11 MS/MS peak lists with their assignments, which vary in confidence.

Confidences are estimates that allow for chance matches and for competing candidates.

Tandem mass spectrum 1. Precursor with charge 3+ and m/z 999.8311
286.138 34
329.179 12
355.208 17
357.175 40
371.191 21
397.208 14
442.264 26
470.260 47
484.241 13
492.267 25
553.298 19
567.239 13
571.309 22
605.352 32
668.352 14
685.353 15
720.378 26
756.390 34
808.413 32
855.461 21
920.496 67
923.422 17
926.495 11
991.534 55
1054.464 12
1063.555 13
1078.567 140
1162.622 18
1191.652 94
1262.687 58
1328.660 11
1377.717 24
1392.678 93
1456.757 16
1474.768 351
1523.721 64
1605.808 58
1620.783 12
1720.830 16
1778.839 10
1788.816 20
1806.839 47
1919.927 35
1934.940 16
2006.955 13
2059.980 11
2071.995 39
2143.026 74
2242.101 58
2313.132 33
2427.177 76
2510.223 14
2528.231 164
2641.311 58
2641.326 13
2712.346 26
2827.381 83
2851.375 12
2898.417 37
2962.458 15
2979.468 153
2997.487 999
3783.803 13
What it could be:
- VADALTNAVAHVDDMPN[+0.9840]ALSALSDLHAHK	secure
Identified fragments: 355.208 [y(3)] | 492.267 [y(4)] | 605.352 [y(5)] | 720.378 [y(6)] | 920.496 [y(8)] | 991.534 [y(9)] | 1078.567 [y(10)] | 1191.652 [y(11)] | 1262.687 [y(12)] | 1377.717 [y(13)] | 1474.768 [y(14)] | 1605.808 [y(15)] | 1720.830 [y(16)] | 1934.940 [y(18)] | 2071.995 [y(19)] | 2143.026 [y(20)] | 2242.101 [y(21)] | 2313.132 [y(22)] | 2427.177 [y(23)] | 2528.231 [y(24)] | 2641.311 [y(25)] | 2712.346 [y(26)] | 2827.381 [y(27)] | 2898.417 [y(28)] | 286.138 [b(3)] | 357.175 [b(4)] | 470.260 [b(5)] | 571.309 [b(6)] | 685.353 [b(7)] | 756.390 [b(8)] | 855.461 [b(9)] | 926.495 [b(10)] | 1063.555 [b(11)] | 1162.622 [b(12)] | 1392.678 [b(14)] | 1523.721 [b(15)] | 1620.783 [b(16)] | 1806.839 [b(18)] | 1919.927 [b(19)] | 2006.955 [b(20)] | 2851.375 [b(28)] | 1456.757 [y(14)-H2O] | 2510.223 [y(24)-H2O] | 553.298 [b(6)-H2O] | 1788.816 [b(18)-H2O] | 2059.980 [b(21)-H2O] | 442.264 [a(5)] | 1778.839 [a(18)] | 2997.487 [precursor] | 371.191 [internal ADAL] | 397.208 [internal PN[+0.9840]AL] | 484.241 [internal PN[+0.9840]ALS]

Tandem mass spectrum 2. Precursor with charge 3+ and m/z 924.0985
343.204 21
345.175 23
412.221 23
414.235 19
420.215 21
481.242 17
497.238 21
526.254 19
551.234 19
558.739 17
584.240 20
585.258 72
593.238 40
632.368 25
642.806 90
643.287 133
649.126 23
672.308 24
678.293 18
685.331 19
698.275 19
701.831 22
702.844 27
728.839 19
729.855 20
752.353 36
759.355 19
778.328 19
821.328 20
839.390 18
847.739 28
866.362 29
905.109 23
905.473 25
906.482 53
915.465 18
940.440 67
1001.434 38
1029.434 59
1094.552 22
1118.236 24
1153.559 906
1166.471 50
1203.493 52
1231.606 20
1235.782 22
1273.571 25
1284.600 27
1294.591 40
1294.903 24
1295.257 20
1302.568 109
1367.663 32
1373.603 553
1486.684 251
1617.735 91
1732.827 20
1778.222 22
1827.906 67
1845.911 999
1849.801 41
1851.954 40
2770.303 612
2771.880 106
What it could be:
- TMHGHDHNVSSVAIMPN[+0.9840]GDHIVSASR	favoured
Identified fragments: 420.215 [y(4)] | 632.368 [y(6)] | 1153.559 [y(11)] | 1284.600 [y(12)] | 642.806 [y(12)++] | 1029.434 [b(9)] | 558.739 [b(10)++] | 1203.493 [b(11)] | 1302.568 [b(12)] | 1373.603 [b(13)] | 1486.684 [b(14)] | 1617.735 [b(15)] | 1001.434 [b(19)++] | 593.238 [b(11)-H2O++] | 678.293 [b(13)-H2O++] | 345.175 [internal SSVA]

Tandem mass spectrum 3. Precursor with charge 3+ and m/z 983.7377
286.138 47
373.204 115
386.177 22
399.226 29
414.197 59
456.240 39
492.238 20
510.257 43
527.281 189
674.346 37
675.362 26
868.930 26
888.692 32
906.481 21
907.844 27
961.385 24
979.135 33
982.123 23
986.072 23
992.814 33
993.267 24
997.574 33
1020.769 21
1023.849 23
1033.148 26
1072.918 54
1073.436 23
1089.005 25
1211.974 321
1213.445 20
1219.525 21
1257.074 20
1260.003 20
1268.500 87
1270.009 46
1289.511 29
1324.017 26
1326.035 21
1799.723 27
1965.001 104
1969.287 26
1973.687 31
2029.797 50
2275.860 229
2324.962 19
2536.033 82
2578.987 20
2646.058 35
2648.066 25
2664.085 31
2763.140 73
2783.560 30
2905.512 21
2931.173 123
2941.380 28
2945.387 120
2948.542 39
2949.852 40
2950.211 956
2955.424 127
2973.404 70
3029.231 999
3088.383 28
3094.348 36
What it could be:
- ADVQLFMDDDSYSHHSGLEY[+79.9663]ADPEK	uncertain
- ADVQLFMDDDSY[+79.9663]SHHSGLEYADPEK	outside chance
Same sequence; the site is what is uncertain.
Identified fragments, assuming the first: 373.204 [y(3)] | 1799.723 [y(15)] | 2029.797 [y(17)] | 1072.918 [y(18)++] | 2275.860 [y(19)] | 1211.974 [y(20)++] | 2536.033 [y(21)] | 1268.500 [y(21)++] | 2664.085 [y(22)] | 888.692 [y(22)+++] | 2763.140 [y(23)] | 286.138 [b(3)] | 414.197 [b(4)] | 527.281 [b(5)] | 674.346 [b(6)] | 1260.003 [y(21)-NH3++] | 2646.058 [y(22)-H2O] | 1324.017 [y(22)-NH3++] | 510.257 [b(5)-NH3]

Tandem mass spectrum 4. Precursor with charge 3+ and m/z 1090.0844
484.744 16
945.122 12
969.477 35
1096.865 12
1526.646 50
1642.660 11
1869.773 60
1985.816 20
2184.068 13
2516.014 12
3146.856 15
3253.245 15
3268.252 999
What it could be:
- C[+119.0041]QLC[+57.0215]EC[+57.0215]SGNIDPMDPDAC[+57.0215]DPHTGQC[+57.0215]LR	outside chance
Identified fragments: 484.744 [y(8)++] | 1526.646 [y(13)] | 1869.773 [y(16)] | 2516.014 [y(22)] | 3268.252 [precursor]

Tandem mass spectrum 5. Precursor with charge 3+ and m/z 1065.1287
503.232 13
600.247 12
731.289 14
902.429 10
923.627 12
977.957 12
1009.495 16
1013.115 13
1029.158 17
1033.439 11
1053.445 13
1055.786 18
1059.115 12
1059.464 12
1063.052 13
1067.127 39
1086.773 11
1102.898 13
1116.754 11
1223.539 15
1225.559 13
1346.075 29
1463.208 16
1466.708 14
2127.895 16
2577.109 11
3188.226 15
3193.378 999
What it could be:
- VGQSMNMGSDFDVFAHITN[+0.9840]NTAEEYVC[+57.0215]R	outside chance
- VGQSMNMGSDFDVFAHITNN[+0.9840]TAEEYVC[+57.0215]R	outside chance
Same sequence; the site is what is uncertain.
Identified fragments, assuming the first: 1223.539 [y(21)++] | 2577.109 [y(22)] | 1346.075 [y(23)++] | 503.232 [b(5)] | 600.247 [b(6)-NH3] | 731.289 [b(7)-NH3] | 1059.115 [precursor-H2O+++] | 1059.464 [precursor-NH3+++] | 3193.378 [precursor]

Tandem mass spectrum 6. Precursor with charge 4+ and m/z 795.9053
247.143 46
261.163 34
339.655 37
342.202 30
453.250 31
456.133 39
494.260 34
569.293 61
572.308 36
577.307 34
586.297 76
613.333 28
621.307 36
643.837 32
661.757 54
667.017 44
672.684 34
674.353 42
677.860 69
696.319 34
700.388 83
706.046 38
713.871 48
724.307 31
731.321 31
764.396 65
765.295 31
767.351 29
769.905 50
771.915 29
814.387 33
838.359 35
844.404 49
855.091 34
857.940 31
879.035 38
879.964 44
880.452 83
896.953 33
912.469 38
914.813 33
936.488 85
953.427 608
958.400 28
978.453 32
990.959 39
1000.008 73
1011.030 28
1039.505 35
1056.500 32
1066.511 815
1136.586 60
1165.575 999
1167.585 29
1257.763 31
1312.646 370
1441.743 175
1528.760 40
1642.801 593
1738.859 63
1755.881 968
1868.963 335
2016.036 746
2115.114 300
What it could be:
- PPAVESDAADIVFLIDSSEGVRPDGFAHIR	probable
Identified fragments: 700.388 [y(6)] | 912.469 [y(8)] | 764.396 [y(14)++] | 1642.801 [y(15)] | 1755.881 [y(16)] | 1868.963 [y(17)] | 2016.036 [y(18)] | 672.684 [y(18)+++] | 2115.114 [y(19)] | 494.260 [b(5)] | 696.319 [b(7)] | 767.351 [b(8)] | 953.427 [b(10)] | 1066.511 [b(11)] | 1165.575 [b(12)] | 1312.646 [b(13)] | 1738.859 [y(16)-NH3] | 1000.008 [y(18)-NH3++] | 247.143 [internal VF] | 261.163 [internal FL] | 342.202 [internal LID]

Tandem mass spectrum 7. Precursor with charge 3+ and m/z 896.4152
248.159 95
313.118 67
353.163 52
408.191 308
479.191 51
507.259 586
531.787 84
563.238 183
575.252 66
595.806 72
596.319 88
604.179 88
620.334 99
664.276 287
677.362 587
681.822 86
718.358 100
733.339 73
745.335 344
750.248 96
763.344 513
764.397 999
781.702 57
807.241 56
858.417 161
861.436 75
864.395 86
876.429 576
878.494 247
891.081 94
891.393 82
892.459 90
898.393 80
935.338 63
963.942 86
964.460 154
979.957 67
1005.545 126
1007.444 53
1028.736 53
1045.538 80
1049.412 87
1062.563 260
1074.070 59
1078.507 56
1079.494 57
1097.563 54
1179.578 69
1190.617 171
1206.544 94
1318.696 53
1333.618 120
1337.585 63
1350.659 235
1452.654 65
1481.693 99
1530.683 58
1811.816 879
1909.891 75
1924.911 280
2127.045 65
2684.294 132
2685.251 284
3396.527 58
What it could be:
- TGPC[+57.0215]FTVISN[+0.9840]QMC[+57.0215]QGQLSGIVC[+57.0215]TK	favoured
- TGPC[+57.0215]FTVISNQ[+0.9840]MC[+57.0215]QGQLSGIVC[+57.0215]TK	outside chance
Same sequence; the site is what is uncertain.
Identified fragments, assuming the first: 248.159 [y(2)] | 408.191 [y(3)] | 507.259 [y(4)] | 620.334 [y(5)] | 677.362 [y(6)] | 764.397 [y(7)] | 1005.545 [y(9)] | 1062.563 [y(10)] | 531.787 [y(10)++] | 1190.617 [y(11)] | 595.806 [y(11)++] | 1350.659 [y(12)] | 1481.693 [y(13)] | 1811.816 [y(16)] | 1924.911 [y(17)] | 563.238 [b(5)] | 664.276 [b(6)] | 763.344 [b(7)] | 876.429 [b(8)] | 1078.507 [b(10)] | 1206.544 [b(11)] | 1337.585 [b(12)] | 1045.538 [y(10)-NH3] | 1333.618 [y(12)-NH3] | 745.335 [b(7)-H2O] | 858.417 [b(8)-H2O] | 718.358 [internal PC[+57.0215]FTVI]

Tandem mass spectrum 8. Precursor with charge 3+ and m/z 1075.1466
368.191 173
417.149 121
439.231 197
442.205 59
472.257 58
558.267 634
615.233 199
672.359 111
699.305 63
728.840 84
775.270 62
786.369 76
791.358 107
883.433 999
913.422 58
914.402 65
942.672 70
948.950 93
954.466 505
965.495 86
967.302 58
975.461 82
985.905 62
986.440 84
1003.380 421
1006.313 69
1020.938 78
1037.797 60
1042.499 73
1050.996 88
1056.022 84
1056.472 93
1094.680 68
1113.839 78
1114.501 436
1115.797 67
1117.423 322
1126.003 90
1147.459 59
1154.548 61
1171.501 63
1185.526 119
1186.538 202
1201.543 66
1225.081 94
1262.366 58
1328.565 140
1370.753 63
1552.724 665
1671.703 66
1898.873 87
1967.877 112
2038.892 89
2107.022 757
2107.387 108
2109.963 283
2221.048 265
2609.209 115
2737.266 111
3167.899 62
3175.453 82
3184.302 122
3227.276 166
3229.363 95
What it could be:
- GDQDAGAC[+57.0215]EVNPLAC[+57.0215]LPQAAAC[+57.0215]APDLPAFSH	secure
Identified fragments: 558.267 [y(5)] | 786.369 [y(7)] | 883.433 [y(8)] | 954.466 [y(9)] | 1114.501 [y(10)] | 1185.526 [y(11)] | 1552.724 [y(15)] | 913.422 [y(17)++] | 948.950 [y(18)++] | 2107.022 [y(20)] | 2221.048 [y(21)] | 1225.081 [y(23)++] | 2609.209 [y(24)] | 2737.266 [y(26)] | 615.233 [b(7)] | 775.270 [b(8)] | 1003.380 [b(10)] | 1117.423 [b(11)] | 1671.703 [b(16)] | 1967.877 [b(19)] | 2038.892 [b(20)] | 2109.963 [b(21)] | 368.191 [internal PQAA] | 439.231 [internal PQAAA]

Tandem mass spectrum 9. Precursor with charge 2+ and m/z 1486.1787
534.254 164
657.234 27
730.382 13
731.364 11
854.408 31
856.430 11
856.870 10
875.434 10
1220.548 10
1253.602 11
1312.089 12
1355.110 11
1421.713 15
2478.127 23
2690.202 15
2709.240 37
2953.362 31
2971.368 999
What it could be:
- VEYTPYEEGLHSVDVTYDGSPVPSSPF	uncertain
Identified fragments: 534.254 [y(5)] | 730.382 [y(7)] | 2709.240 [b(25)] | 1355.110 [b(25)++] | 856.430 [y(9)-H2O] | 2971.368 [precursor]

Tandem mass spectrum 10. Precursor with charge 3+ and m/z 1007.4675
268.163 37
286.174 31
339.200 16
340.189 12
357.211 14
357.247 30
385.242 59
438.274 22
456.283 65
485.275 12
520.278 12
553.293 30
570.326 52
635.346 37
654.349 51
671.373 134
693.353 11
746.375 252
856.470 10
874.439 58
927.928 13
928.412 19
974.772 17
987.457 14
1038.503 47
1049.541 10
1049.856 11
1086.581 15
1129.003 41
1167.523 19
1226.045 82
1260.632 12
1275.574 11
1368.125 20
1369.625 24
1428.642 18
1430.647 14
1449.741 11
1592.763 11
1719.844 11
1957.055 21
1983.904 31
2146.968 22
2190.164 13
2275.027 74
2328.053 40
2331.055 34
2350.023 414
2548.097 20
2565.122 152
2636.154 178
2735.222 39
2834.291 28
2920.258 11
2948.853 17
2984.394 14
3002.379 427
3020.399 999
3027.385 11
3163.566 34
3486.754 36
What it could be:
- VSVVANTPSGPVEAFDFDEYQPEMLEK plus a sodium ion in place of a proton (+21.982 Da), site not determined	uncertain
Identified fragments: 520.278 [y(4)] | 746.375 [y(6)] | 874.439 [y(7)] | 1428.642 [y(11)] | 2350.023 [y(20)] | 1226.045 [y(21)++] | 2565.122 [y(22)] | 2636.154 [y(23)] | 2735.222 [y(24)] | 1368.125 [y(24)++] | 2834.291 [y(25)] | 286.174 [b(3)] | 385.242 [b(4)] | 456.283 [b(5)] | 570.326 [b(6)] | 671.373 [b(7)] | 1592.763 [b(16)] | 1983.904 [b(19)] | 2146.968 [b(20)] | 2275.027 [b(21)] | 2548.097 [y(22)-NH3] | 268.163 [b(3)-H2O] | 438.274 [b(5)-H2O] | 553.293 [b(6)-NH3] | 654.349 [b(7)-NH3] | 357.247 [a(4)] | 3020.399 [precursor]

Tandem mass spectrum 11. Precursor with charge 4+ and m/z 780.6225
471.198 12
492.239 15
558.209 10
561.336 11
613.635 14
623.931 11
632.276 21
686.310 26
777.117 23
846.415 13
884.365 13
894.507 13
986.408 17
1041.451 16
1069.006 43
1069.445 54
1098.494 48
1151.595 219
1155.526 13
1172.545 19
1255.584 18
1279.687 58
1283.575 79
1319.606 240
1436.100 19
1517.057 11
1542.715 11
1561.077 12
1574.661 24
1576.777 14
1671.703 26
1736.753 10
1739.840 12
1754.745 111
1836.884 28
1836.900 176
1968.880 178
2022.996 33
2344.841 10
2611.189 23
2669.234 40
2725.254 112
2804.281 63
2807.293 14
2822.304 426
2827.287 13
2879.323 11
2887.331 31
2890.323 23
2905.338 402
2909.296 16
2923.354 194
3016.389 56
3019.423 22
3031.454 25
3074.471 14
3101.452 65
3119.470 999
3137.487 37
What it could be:
- TLT[-18.0106]PGGHAEHDGQPYC[+57.0215]HKPC[+57.0215]YGILFGPK	outside chance
- T[-18.0106]LTPGGHAEHDGQPYC[+57.0215]HKPC[+57.0215]YGILFGPK	outside chance
- TLTPGGHAE[-18.0106]HDGQPYC[+57.0215]HKPC[+57.0215]YGILFGPK	outside chance
Same sequence; the site is what is uncertain.
Identified fragments, assuming the first: 561.336 [y(5)] | 894.507 [y(8)] | 1151.595 [y(10)] | 1279.687 [y(11)] | 1576.777 [y(13)] | 1739.840 [y(14)] | 1836.900 [y(15)] | 1069.006 [y(18)++] | 2611.189 [y(22)] | 2725.254 [y(24)] | 2822.304 [y(25)] | 2905.338 [y(26)] | 846.415 [b(9)] | 492.239 [b(10)++] | 1098.494 [b(11)] | 1155.526 [b(12)] | 1283.575 [b(13)] | 1968.880 [b(18)] | 2804.281 [y(25)-H2O] | 2887.331 [y(26)-H2O] | 1255.584 [a(13)] | 3119.470 [precursor] | 686.310 [internal PYC[+57.0215]HK]

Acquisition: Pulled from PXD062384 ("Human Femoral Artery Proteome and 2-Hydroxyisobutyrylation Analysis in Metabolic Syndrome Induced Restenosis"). Source species: Homo sapiens. The peptides come from proteins digested with trypsin. Source instrument: timsTOF Pro. Fragments with a clear isotope pattern were recalculated as singly charged ions.